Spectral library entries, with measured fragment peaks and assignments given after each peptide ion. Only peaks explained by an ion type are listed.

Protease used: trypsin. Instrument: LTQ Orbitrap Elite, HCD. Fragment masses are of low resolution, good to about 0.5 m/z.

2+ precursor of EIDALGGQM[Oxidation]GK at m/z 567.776
• 129.06=15 y1-H2O+
• 147.14=7 y1+
• 187.07=6 y2-NH3+
• 215.16=51 a2+
• 225.15=16 b2-H2O+
• 243.14=14 b2+
• 340.16=41 b3-H2O+
• 351.20=8 y3+
• 353.72=5 y7++
• 358.13=10 b3+
• 411.22=32 b4-H2O+
• 429.22=17 b4+
• 536.27=20 y5+
• 537.29=6 y5+ isotope
• 593.31=100 y6+
• 594.32=22 y6+ isotope
• 638.37=10 b7-H2O+
• 706.43=29 y7+
• 707.39=11 y7+ isotope
• 777.49=12 y8+
• 778.38=5 y8+ isotope
• 892.49=34 y9+
• 893.46=12 y9+ isotope
• 914.44=7 b9-NH3+
Confidence in the match: secure, 99%

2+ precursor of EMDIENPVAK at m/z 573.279
• 129.06=19 y1-H2O+
• 147.11=16 y1+
• 201.11=29 y2-NH3+
• 218.18=23 y2+
• 233.08=31 a2+
• 243.08=24 b2-H2O+
• 261.17=12 b2+
• 358.11=28 b3-H2O+
• 376.07=15 b3+
• 414.31=45 y4+
• 415.22=8 y4+ isotope
• 443.23=31 y8++
• 471.13=14 b4-H2O+
• 511.24=11 y5-NH3+
• 528.29=44 y5+
• 529.26=15 y5+ isotope
• 564.56=10 p-H2O++
• 657.36=100 y6+
• 658.33=32 y6+ isotope
• 770.53=27 y7+
• 885.47=57 y8+
• 886.51=26 y8+ isotope
Confidence in the match: secure, 99%

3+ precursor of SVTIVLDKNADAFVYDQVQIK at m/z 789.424
• 159.08=20 a2+
• 187.12=27 b2+
• 244.13=9 y4++
• 260.17=11 y2+
• 270.15=14 b3-H2O+
• 288.15=18 b3+
• 383.27=16 b4-H2O+
• 388.35=14 y3+
• 401.18=15 b4+
• 487.33=15 y4+
• 500.29=20 b5+
• 578.91=24 b11++
• 614.53=24 b12++
• 615.44=28 y5+
• 728.36=18 b7+ or b14-H2O++
• 730.43=45 y6+
• 731.58=13 y6+ isotope
• 877.74=17 y15++
• 893.47=100 y7+
• 894.46=54 y7+ isotope
• 934.27=20 y16++
• 974.62=16 y17-H2O++ or y8-H2O+
• 983.84=40 y17++
• 992.56=47 y8+
• 993.63=16 y8+ isotope
• 1040.16=10 y18++
• 1041.62=12 b10+
• 1090.54=10 y19++
• 1139.65=16 y9+
• 1156.72=14 b11+
• 1210.70=13 y10+
• 1227.76=24 b12+
• 1228.70=18 b12+ isotope
• 1374.77=14 b13+
• 1375.77=9 b13+ isotope
Confidence in the match: secure, 99%